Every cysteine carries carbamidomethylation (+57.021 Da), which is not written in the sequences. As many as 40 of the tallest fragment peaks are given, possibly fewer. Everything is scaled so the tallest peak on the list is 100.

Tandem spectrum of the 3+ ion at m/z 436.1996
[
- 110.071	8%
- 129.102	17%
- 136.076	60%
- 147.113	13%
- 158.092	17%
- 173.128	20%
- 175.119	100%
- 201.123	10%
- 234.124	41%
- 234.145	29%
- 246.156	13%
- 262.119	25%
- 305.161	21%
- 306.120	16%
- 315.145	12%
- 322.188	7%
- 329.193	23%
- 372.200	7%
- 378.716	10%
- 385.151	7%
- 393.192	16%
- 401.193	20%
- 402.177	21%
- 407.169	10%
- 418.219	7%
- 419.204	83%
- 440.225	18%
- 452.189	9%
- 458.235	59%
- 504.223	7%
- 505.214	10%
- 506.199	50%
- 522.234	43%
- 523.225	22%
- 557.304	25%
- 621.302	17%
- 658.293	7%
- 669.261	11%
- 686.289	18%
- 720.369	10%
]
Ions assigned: imm H (110.071), imm Y (136.076), a2+ (158.092), y1+ (175.119), y2+ (246.156), b5++ (262.119), b3-NH3+ (306.120), y3-CH4SO+ (329.193), y3+ (393.192), y7-H2O++ (419.204), b4+ (452.189), y4-CH4SO+ (458.235), y4-H2O+ (504.223), b5-H2O+ (505.214), b5-NH3+ (506.199), y4+ (522.234), b5+ (523.225), y5-CH4SO+ (557.304), y5+ (621.302), a6+ (658.293), b6-NH3+ (669.261), b6+ (686.289), y6-CH4SO+ (720.369)
Suggested sequence: QGHEAYVEM[Oxidation]AR
Est. probability: 0.99
Monoisotopic mass: 1305.5772 Da; Precursor error: -0.2 ppm; Intensity explained: 71%; Bonds covered: 7 of 10; Taxon: Homo sapiens; Neutral mass: 1305.577 Da; Residues whose order the peaks leave open: Q1-E4

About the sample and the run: Organism: Homo sapiens. Digestion was done with trypsin. The fragments were produced by HCD.